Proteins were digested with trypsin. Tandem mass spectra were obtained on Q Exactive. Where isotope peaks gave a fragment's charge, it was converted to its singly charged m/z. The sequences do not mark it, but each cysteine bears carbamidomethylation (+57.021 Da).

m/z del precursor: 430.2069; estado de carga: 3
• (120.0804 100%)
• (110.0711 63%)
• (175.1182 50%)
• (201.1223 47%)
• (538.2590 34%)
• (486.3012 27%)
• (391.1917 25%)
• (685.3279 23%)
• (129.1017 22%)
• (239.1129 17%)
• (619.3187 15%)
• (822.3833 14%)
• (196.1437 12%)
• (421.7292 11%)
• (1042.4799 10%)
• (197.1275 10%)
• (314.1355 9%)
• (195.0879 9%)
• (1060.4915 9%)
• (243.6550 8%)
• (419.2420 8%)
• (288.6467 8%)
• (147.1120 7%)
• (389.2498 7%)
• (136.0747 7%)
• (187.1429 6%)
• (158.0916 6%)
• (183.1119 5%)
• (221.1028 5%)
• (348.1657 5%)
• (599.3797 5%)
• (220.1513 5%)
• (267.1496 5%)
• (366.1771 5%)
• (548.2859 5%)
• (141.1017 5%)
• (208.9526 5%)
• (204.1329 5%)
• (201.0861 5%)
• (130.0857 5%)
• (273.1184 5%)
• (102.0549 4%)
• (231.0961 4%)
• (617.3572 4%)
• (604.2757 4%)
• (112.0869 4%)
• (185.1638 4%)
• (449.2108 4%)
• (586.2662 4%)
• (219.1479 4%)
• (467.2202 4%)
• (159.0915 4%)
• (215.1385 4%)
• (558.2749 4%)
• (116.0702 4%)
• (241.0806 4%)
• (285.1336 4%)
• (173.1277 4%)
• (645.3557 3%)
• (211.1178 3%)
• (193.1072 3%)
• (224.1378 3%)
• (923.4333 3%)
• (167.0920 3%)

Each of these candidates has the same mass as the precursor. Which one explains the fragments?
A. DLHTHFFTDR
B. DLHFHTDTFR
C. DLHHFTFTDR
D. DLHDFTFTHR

Answer: A

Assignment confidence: firm
Fragment annotation: 110.0711: Imm-H | 112.0869: Imm-R-NH3 | 120.0804: Imm-F | 158.0916: y1-NH3 | 175.1182: y1 | 201.1223: a2 | 211.1178: int(HT-CO) | 221.1028: int(HT-H2O) | 239.1129: int(HT) | 273.1184: y2-NH3 | 285.1336: int(HF) | 348.1657: b3-H2O | 366.1771: b3 | 391.1917: y3 | 449.2108: b4-H2O | 467.2202: b4 | 538.2590: y4 | 586.2662: b5-H2O | 604.2757: b5 | 685.3279: y5 | 822.3833: y6 | 923.4333: y7 | 1042.4799: y8-H2O | 1060.4915: y8